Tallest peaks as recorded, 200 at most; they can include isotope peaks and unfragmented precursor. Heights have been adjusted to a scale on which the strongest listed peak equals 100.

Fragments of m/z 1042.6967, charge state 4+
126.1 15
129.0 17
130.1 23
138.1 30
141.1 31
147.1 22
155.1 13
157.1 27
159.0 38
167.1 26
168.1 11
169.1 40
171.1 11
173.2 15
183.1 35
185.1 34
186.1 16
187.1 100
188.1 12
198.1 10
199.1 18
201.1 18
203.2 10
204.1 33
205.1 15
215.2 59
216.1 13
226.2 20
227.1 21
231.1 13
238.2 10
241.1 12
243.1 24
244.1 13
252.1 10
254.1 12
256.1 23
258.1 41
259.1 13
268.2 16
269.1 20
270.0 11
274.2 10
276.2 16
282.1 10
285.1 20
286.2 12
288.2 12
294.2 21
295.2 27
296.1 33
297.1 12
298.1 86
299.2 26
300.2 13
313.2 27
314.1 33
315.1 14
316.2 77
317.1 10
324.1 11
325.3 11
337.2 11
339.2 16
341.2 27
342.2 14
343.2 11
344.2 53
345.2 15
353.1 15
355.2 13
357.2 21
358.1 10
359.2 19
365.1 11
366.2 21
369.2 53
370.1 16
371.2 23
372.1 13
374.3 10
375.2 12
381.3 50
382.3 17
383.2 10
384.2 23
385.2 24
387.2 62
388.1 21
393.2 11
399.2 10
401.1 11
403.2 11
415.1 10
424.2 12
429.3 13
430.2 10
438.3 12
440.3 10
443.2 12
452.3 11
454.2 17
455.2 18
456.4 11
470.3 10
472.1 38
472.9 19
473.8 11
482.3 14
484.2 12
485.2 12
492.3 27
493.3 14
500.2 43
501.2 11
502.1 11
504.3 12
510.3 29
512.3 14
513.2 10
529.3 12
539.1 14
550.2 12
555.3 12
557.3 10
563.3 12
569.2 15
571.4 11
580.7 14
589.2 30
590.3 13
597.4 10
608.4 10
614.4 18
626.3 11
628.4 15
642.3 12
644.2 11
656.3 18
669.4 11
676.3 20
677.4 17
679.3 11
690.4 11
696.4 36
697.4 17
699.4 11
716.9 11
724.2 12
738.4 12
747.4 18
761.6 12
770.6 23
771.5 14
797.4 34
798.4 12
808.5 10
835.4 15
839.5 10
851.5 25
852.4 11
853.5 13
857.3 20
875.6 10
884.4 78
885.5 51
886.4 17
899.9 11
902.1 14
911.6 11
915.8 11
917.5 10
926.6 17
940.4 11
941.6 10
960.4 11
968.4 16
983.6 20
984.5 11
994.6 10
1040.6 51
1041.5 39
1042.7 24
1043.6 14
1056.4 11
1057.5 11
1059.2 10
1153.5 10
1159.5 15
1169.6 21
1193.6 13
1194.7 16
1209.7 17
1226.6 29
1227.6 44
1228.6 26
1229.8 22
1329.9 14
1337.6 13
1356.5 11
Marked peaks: nothing assigned
Matches: unknown
Neutral mass: 4166.758 Da

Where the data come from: The sample under study is from Mus musculus. The spectra were recorded on Orbitrap Fusion Lumos. Fragments were measured at unit resolution, so match them within 0.5 m/z.